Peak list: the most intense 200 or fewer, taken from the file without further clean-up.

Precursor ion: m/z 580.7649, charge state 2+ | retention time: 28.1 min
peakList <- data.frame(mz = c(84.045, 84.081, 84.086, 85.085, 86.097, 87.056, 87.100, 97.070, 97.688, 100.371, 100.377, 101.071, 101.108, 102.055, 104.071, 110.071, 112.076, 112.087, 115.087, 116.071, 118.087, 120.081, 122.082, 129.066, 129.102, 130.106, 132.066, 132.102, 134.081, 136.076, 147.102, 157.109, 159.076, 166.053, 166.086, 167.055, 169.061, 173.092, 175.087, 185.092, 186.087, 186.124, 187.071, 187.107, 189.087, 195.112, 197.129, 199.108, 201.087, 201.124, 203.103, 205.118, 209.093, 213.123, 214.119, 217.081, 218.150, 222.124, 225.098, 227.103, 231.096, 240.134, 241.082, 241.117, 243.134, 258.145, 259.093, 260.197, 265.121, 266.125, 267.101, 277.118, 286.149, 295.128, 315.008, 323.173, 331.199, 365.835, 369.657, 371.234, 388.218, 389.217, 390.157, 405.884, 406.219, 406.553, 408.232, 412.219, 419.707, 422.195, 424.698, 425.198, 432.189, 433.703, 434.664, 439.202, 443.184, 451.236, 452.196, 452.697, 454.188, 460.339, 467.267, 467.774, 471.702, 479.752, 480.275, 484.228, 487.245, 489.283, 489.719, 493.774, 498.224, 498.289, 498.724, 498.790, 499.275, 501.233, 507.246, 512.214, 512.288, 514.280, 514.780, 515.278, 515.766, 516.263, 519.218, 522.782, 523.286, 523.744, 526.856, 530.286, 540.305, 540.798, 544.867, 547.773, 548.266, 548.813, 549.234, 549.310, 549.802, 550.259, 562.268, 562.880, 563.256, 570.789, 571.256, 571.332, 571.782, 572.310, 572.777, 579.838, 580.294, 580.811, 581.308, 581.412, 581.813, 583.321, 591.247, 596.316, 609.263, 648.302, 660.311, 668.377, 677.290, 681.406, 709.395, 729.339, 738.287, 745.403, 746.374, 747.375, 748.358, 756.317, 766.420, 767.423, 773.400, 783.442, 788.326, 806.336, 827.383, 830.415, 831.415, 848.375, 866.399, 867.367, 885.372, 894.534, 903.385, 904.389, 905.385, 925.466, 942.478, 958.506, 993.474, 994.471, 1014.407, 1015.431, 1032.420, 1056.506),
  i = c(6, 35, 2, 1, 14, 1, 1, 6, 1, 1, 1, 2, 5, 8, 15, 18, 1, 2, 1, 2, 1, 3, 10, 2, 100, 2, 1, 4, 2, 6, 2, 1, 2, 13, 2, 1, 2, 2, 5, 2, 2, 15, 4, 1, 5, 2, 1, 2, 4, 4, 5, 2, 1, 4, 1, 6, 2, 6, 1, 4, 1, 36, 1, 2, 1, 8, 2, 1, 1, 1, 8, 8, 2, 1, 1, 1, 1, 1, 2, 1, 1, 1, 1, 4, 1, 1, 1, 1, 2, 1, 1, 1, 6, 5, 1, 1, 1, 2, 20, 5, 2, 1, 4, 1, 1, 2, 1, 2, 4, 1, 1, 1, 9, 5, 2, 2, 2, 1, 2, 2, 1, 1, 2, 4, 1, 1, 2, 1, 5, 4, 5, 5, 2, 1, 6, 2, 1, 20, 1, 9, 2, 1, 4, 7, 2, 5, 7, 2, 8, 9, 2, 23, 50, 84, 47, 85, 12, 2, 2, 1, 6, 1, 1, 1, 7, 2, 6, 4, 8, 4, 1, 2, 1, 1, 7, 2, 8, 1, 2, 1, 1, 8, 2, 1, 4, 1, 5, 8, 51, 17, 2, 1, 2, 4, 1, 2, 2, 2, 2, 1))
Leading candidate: KEPEGTSHEF (99%)
Modified residues: none; Molecular formula: C50H73N13O19; Calculated mass: 1159.5146 Da; Explained intensity: 25%; Bond coverage: 8 of 9; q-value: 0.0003; Source protein: Metal-response element-binding transcription factor 2 (MTF2, Q9Y483); Protein's organism: Homo sapiens; Precursor neutral mass: 1159.515 Da
Annotation:
- y8+, 903.385
- b2-H2O+, 240.134
- imm K-NH3, 84.081
- y8++, 452.196
- imm H, 110.071
- y8+ iso1, 904.389
- b9++, 498.224
- b2+, 258.145
- imm E, 102.055
- y2-H2O+, 277.118
- y6+, 677.290
- imm E-H2O, 84.045
- y3+, 432.189
- int PEGTSH, 609.263
- b8++, 433.703
- y8++ iso1, 452.697
- a1+, 101.108
- y8-H2O+, 885.372
- b7+, 729.339
- b8+, 866.399
- imm F, 120.081
- b9++ iso1, 498.724
- y9+, 1032.420
- y7-H2O+, 788.326
- b2-NH3+, 241.117
- y8+ iso2, 905.385
- y1+, 166.086
- y4+, 519.218
- y9-H2O+, 1014.407
- b9-NH3++, 489.719
- imm K-NH3 iso1, 85.085
- y2+, 295.128
- y8-H2O++, 443.184
- y7+, 806.336
- b8-H2O++, 424.698

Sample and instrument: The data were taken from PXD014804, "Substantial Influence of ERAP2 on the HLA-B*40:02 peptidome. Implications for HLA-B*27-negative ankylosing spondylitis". Sample origin: Homo sapiens. Sample details: strain: HMy2.C1R transfected with HLA-B*40:02; material: B lymphoblastoid cells; extract: HLA class I-bound peptides (W6/32 immunoaffinity, acid elution). No protease digestion was performed before the peptides were measured. Spectra from Q Exactive, fragmentation method HCD.